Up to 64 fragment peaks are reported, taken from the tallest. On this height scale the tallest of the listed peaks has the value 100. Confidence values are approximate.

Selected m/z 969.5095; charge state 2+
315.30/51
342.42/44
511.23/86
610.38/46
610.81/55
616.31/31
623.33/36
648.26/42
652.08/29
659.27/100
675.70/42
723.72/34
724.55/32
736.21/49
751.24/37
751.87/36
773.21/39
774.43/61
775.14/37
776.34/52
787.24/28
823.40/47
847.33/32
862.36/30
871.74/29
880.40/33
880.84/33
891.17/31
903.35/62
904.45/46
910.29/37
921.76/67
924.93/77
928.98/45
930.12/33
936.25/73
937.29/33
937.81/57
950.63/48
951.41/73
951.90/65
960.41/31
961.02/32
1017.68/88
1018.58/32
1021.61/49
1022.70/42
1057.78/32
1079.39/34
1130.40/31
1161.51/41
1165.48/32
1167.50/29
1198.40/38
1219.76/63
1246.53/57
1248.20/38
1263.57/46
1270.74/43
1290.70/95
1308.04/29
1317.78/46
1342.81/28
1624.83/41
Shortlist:
1. IFLHHSSVPFSTGAAAPAK (very likely)
Calculated mass: 1937.0159 Da; Precursor error: -5.9 ppm; Bond coverage: 5 of 18; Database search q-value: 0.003; Source protein: Uncharacterized protein (AB1Y20_011260, A0AB34IPK7); Location: 267-285; Organism: Prymnesium parvum; Residues the ladder does not order: I1-H4, S6-V8, P9-F10, S11-A16, P17-K19
Fragment assignments:
315.30/51 <y3+>
342.42/44 <?>
511.23/86 <b4+>
610.38/46 <?>
610.81/55 <?>
616.31/31 <?>
623.33/36 <?>
648.26/42 <b5+>
652.08/29 <?>
659.27/100 <?>
675.70/42 <?>
723.72/34 <?>
724.55/32 <?>
736.21/49 <?>
751.24/37 <?>
751.87/36 <?>
773.21/39 <y9+>
774.43/61 <?>
775.14/37 <?>
776.34/52 <?>
787.24/28 <?>
823.40/47 <?>
847.33/32 <?>
862.36/30 <?>
871.74/29 <?>
880.40/33 <?>
880.84/33 <?>
891.17/31 <?>
903.35/62 <?>
904.45/46 <?>
910.29/37 <?>
921.76/67 <b8+>
924.93/77 <?>
928.98/45 <?>
930.12/33 <?>
936.25/73 <?>
937.29/33 <?>
937.81/57 <?>
950.63/48 <?>
951.41/73 <?>
951.90/65 <?>
960.41/31 <parent-H2O++>
961.02/32 <?>
1017.68/88 <y11+>
1018.58/32 <?>
1021.61/49 <?>
1022.70/42 <?>
1057.78/32 <?>
1079.39/34 <?>
1130.40/31 <?>
1161.51/41 <?>
1165.48/32 <?>
1167.50/29 <?>
1198.40/38 <?>
1219.76/63 <?>
1246.53/57 <?>
1248.20/38 <?>
1263.57/46 <?>
1270.74/43 <?>
1290.70/95 <y14+>
1308.04/29 <?>
1317.78/46 <?>
1342.81/28 <?>
1624.83/41 <?>

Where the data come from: Sample species: Prymnesium parvum. Conditions of this sample: strain: 12B1; material: lyophilized cell pellet; extract: tryptic peptides (urea/SDS lysate). Proteins were cut into peptides with trypsin. Peptides were fragmented with CID and the spectra were recorded on Orbitrap Fusion. Fragment m/z values are accurate only to about 0.5.